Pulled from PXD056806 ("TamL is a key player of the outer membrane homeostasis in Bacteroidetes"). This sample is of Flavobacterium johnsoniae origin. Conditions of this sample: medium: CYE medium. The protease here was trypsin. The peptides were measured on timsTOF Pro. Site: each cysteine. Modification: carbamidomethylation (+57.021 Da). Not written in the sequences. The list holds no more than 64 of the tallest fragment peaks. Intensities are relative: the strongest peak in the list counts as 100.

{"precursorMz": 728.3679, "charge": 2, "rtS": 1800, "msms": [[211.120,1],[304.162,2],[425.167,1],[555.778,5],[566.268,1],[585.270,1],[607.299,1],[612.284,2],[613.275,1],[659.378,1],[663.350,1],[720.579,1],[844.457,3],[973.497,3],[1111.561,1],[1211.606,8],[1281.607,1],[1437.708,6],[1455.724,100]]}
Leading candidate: MLTHEGQIIEER (firm, 99%)
Molecular formula: C61H102N18O21S | Calculated monoisotopic mass: 1454.7188 Da | Precursor mass error: +1.7 ppm | Backbone bonds with an ion: 7 of 11 | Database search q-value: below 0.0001 | Precursor neutral mass: 1454.721 Da | Residues the ladder does not order: M1-L2, G6-Q7, I8-E10
Ion assignments: 304.162 = y2, 555.778 = y9++, 612.284 = b5, 659.378 = y5, 844.457 = y7, 973.497 = y8, 1211.606 = y10, 1281.607 = b11, 1455.724 = parent